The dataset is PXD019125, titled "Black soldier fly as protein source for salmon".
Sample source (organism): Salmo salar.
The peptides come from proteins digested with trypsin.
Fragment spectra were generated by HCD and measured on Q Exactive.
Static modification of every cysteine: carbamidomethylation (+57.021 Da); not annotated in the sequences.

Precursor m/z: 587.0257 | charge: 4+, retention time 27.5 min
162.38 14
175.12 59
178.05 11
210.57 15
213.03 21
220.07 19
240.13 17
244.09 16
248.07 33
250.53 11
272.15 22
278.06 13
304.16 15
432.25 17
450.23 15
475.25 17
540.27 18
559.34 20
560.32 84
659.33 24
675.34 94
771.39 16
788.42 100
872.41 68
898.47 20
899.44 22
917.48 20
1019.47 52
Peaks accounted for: [(175.12, "y_1+ +R"), (304.16, "y_2+ +E"), (432.25, "y_3+ +K"), (560.32, "y_4+ +Q"), (675.34, "y_5+ +D"), (788.42, "y_6+ +L"), (540.27, "y_8++ +YQ"), (248.07, "b_2+ +SC"), (272.15, "y_4-NH3++"), (898.47, "y_7-H2O+"), (450.23, "y_7-NH3++"), (220.07, "a_2+"), (244.09, "int DQ")]
Proposed peptide: SCSQEERLEFYQLDQKER
Posterior probability: 0.90
Error: -0.7 ppm
Matched intensity: 60%
Cleavages seen: 8 of 17
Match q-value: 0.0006
Source protein: Phosphomannomutase (pmm2, B5DFW8)
Taxon: Salmo salar